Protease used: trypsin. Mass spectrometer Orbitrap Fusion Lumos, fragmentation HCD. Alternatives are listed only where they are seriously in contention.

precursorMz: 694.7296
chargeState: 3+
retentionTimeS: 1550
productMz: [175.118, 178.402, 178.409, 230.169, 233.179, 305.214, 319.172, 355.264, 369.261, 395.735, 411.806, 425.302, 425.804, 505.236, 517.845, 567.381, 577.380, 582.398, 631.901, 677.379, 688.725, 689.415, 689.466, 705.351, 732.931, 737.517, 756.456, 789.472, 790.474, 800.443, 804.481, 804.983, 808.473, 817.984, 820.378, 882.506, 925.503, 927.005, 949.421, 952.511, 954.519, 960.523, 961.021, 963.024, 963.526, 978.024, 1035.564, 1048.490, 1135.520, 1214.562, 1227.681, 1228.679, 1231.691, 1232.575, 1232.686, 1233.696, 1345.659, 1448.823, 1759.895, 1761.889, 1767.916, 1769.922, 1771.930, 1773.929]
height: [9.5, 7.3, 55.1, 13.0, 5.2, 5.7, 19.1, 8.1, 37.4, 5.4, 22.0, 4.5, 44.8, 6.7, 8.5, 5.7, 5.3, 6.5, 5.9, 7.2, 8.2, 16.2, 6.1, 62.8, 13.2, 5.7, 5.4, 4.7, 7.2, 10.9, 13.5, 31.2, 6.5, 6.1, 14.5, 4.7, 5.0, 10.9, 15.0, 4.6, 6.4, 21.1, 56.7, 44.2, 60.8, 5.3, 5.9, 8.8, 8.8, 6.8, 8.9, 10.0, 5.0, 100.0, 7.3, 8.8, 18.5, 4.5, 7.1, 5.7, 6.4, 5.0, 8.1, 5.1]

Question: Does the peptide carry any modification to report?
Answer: Yes. What should be reported: a TMTpro tag on the N-terminus and a TMTpro tag on K1.

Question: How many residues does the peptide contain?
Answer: It contains 14 residues.

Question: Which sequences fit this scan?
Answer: [+304.2071]-K[+304.2071]IPSVEDSLGEGSR
Confidence: 99%

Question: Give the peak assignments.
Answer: 175.118 [y1]; 305.214 [whole tag]; 319.172 [y3]; 369.261 [b1++]; 425.804 [b2++]; 505.236 [y5]; 517.845 [b4++]; 567.381 [b5++]; 631.901 [b6++]; 688.725 [p-H2O+++]; 689.415 [b7++]; 705.351 [y7]; 732.931 [b8++]; 737.517 [b1]; 789.472 [b9++]; 817.984 [b10++]; 820.378 [y8]; 882.506 [b11++]; 949.421 [y9]; 1048.490 [y10]; 1135.520 [y11]; 1214.562 [y12-H2O]; 1232.575 [y12]; 1345.659 [y13]